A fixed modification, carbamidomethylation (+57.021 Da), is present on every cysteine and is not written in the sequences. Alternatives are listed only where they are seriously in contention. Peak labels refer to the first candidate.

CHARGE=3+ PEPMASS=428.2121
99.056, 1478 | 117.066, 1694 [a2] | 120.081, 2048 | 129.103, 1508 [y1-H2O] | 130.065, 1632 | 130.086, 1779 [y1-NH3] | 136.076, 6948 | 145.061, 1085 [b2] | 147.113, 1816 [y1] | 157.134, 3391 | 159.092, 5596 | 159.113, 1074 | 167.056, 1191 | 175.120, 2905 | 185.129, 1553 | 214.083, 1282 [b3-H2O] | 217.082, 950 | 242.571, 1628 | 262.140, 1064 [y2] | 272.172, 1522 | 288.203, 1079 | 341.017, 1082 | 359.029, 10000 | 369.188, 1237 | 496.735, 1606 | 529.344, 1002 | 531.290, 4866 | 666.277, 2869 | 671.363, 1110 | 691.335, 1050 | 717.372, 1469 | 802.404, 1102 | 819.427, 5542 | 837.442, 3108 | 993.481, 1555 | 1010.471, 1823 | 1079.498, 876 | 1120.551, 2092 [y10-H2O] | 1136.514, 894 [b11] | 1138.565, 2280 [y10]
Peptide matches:
#1 GSSVDPITLLDK and a calcium ion in place of two protons (+37.947 Da), position not fixed by the fragments (about even)
Measured neutral mass: 1281.614 Da

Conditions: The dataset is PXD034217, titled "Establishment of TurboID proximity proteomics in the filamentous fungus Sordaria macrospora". Biological source: Sordaria macrospora. Conditions of this sample: material: mycelium; medium: Sordaria Westergaard's medium with 50 nM biotin and 40 mg/L arginine; time: 4 days growth; treatment: biotin boost 10 µM, 30 min; extract: biotin affinity purification (Strep-Tactin). Enzyme: trypsin. The instrument used was Q Exactive HF. The peak lists were processed by MaxQuant, which moves fragments of known charge to their 1+ m/z.